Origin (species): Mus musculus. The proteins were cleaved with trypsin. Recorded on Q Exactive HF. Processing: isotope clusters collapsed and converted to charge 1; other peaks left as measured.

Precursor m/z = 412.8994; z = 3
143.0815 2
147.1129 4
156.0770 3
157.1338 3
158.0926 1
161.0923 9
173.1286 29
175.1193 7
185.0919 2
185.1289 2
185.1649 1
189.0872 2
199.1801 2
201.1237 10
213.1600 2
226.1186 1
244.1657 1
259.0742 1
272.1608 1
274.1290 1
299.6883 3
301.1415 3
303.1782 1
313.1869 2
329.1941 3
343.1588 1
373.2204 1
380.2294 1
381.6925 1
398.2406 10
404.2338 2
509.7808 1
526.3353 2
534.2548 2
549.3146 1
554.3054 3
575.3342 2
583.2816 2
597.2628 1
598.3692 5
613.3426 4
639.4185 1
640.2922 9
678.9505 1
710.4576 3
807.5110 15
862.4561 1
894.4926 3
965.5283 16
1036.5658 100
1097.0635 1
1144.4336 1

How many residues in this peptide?
The peptide has 12 residues.

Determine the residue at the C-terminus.
Arginine, symbol R.

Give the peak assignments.
175.12	y1 +R
554.31	y5
404.23	y7^2 +PR
894.49	y8 +S
965.53	y9 +A
1036.57	y10 +A
575.33	y11^2 +L
201.12	b2 +SL
272.16	b3 +A
158.09	y1-17
509.78	y10-18^2
173.13	a2
244.17	a3
143.08	int AA
157.13	int LA-28
185.09	int SP
185.13	int LA
226.12	int PQ

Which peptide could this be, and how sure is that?
* SLAASPRPPQGR (prob. 98%)

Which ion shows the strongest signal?
m/z 1036.5658: y10, the last 10 residues (AASPRPPQGR), charge 1+.

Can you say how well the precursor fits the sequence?
The error is +2.3 ppm relative to the theoretical m/z of 412.8984.

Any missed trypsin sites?
It has none.

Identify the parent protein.
Dolichol-phosphate mannosyltransferase subunit 1 (Dpm1, O70152), residues 9 to 20.